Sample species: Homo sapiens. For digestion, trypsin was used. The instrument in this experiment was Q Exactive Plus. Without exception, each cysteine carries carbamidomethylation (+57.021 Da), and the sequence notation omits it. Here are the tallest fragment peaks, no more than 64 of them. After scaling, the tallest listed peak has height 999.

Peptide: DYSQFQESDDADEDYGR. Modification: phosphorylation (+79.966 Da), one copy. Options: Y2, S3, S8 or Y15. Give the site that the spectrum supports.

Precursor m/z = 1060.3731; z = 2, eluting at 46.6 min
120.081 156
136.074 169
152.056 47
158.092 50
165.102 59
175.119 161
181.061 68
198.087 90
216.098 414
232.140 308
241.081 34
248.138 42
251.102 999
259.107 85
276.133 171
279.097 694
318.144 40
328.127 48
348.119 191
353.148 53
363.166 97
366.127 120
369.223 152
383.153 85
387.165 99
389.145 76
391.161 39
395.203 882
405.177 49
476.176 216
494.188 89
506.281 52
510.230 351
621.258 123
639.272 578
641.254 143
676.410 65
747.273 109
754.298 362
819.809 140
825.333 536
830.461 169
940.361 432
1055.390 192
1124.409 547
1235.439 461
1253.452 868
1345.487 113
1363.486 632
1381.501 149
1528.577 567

Evidence: b3 at 366.127, b4 at 494.188 and b5 at 641.254. Fits S8. Does not fit S3. On the basis of b2 at 279.097, b3 at 366.127 and b5 at 641.254, the site that fits is S8, not Y2. Evidence: y3 at 395.203, y5 at 639.272 and y7 at 825.333. Fits S8. Does not fit Y15. Answer: S8 (DYSQFQES[+79.9663]DDADEDYGR).

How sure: 99%
Peak labels:
- 120.08: imm F
- 136.07: imm Y
- 158.09: y1-NH3
- 175.12: y1
- 198.09: int. SQ-H2O
- 216.10: int. SQ
- 232.14: y2
- 248.14: int. QF-CO
- 251.10: a2
- 276.13: int. QF
- 279.10: b2
- 348.12: b3-H2O
- 363.17: int. SQF
- 366.13: b3
- 387.17: int. FQE-H2O
- 395.20: y3
- 405.18: int. FQE
- 476.18: b4-H2O
- 494.19: b4
- 510.23: y4
- 621.26: y5-H2O
- 639.27: y5
- 641.25: b5
- 754.30: y6
- 825.33: y7
- 940.36: y8
- 1055.39: y9
- 1124.41: y10-H3PO4
- 1253.45: y11-H3PO4
- 1381.50: y12-H3PO4
- 1528.58: y13-H3PO4